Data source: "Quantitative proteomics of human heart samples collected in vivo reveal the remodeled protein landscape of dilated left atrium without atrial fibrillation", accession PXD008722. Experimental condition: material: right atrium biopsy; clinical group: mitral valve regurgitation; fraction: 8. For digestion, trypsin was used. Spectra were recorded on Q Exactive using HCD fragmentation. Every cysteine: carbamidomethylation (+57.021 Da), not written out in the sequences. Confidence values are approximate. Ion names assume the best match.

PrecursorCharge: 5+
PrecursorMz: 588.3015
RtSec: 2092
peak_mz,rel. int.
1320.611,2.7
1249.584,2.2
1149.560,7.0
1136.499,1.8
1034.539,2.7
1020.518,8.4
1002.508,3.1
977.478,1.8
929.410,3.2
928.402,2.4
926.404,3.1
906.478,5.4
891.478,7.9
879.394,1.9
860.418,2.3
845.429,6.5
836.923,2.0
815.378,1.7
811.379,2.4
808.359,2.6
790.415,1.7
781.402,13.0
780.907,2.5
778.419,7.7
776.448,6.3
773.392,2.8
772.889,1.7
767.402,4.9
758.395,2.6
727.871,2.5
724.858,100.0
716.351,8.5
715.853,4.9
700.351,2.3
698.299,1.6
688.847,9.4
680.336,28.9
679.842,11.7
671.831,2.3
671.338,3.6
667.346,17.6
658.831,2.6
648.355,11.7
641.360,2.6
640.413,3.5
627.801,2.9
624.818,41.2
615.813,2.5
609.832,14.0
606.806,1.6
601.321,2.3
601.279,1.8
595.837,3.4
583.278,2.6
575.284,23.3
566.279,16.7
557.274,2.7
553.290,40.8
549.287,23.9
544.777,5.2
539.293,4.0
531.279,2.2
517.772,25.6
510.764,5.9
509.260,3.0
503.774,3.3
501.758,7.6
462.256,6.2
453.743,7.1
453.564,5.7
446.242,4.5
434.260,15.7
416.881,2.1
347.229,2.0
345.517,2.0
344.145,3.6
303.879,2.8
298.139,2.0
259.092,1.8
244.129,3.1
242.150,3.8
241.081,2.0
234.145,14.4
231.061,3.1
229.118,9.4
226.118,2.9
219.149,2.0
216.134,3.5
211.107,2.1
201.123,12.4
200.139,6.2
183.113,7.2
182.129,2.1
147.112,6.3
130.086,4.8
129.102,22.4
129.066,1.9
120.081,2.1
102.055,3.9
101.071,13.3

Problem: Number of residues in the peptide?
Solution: 26 residues in total.

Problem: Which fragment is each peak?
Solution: 724.858 = b13++ | 624.818 = y11++ | 553.290 = b10++ | 680.336 = y12-NH3++ | 517.772 = b9++ | 549.287 = y5 | 575.284 = y10++ | 129.102 = y1-H2O | 667.346 = b12++ | 566.279 = y10-H2O++ | 434.260 = y4 | 234.145 = y2 | 609.832 = b11++ | 101.071 = imm Q | 781.402 = b14++ | 201.123 = int. SL | 679.842 = y12-H2O++ | 648.355 = y6 | 229.118 = int. LD | 688.847 = y12++ | 716.351 = b13-NH3++ | 1020.518 = y9 | 891.478 = y8 | 778.419 = b7 | 501.758 = y9-H2O++ | 183.113 = b2-NH3 | 453.743 = b8++ | 1149.560 = y10 | 845.429 = b15++ | 147.112 = y1 | 776.448 = y7 | 200.139 = b2 | 510.764 = y9++ | 906.478 = b8 | 544.777 = b10-NH3++ | 715.853 = b13-H2O++ | 130.086 = y1-NH3 | 446.242 = y8++ | 102.055 = imm E | 242.150 = int. LQ | 344.145 = int. LDD | 216.134 = y2-H2O | 244.129 = int. DK | 231.061 = int. DD | 1002.508 = y9-H2O | 509.260 = b9-NH3++ | 773.392 = b14-NH3++ M+1 | 1034.539 = b9 | 658.831 = b12-NH3++ | 641.360 = b6 | 615.813 = y11-H2O++ | 860.418 = y15++ | 601.321 = b11-NH3++ | 531.279 = y5-H2O | 416.881 = y11+++ | 182.129 = b2-H2O | 241.081 = int. EE-H2O | 836.923 = b15-NH3++ | 347.229 = y3 | 345.517 = b9+++ | 259.092 = int. EE | 772.889 = b14-NH3++

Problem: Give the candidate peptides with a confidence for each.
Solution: KALQEAHQQALDDLQVEEDKVN(deam)SLSK - confident

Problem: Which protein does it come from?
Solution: Myosin-6 (MYH6, P13533), residues 999 to 1024.